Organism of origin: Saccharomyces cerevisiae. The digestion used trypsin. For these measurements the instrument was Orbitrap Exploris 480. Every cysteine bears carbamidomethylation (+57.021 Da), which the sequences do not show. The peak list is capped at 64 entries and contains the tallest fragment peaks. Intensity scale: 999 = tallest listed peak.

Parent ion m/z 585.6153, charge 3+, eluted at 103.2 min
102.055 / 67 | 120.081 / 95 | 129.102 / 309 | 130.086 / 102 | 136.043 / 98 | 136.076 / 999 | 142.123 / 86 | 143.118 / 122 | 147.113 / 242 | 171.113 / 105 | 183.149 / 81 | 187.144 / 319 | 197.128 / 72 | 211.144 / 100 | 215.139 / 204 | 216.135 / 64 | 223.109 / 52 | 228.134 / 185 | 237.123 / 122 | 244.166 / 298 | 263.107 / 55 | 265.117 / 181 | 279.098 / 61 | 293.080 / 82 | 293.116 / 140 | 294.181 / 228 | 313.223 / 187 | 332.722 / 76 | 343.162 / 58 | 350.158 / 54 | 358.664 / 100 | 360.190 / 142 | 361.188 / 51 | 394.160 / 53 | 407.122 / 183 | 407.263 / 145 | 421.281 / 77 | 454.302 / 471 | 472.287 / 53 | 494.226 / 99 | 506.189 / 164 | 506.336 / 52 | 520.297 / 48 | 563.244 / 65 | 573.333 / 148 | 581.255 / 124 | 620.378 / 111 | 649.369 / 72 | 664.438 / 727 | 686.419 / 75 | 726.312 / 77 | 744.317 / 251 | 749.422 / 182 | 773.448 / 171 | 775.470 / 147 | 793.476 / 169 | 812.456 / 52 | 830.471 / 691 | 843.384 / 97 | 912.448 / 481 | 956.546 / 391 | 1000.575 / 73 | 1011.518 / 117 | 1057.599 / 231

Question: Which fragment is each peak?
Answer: y1 147.113, y2 294.181, y3 407.263, y4 506.336, y5 620.378, y6 749.422, y7 912.448, y8 1011.518, b2 216.135, b4 494.226, b5 581.255, b6 744.317, b7 843.384, y1-H2O 129.102, y1-NH3 130.086, b3-H2O 361.188, b5-H2O 563.244, b6-H2O 726.312, internal ENV 343.162, internal M[+31.9898]EN 407.122, internal VM[+31.9898]EN 506.189, imm(E) 102.055, imm(F) 120.081, imm(Y) 136.076

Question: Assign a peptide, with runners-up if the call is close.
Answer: SKYDSYVM[+31.9898]ENVLFK (0.90)

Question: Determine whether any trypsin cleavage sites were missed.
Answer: 1 altogether: after K2.

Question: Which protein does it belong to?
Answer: Probable 2-methylcitrate dehydratase (PDH1, Q12428), residues 302 to 315.

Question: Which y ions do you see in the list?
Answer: y1, y2, y3, y4, y5, y6, y7 and y8.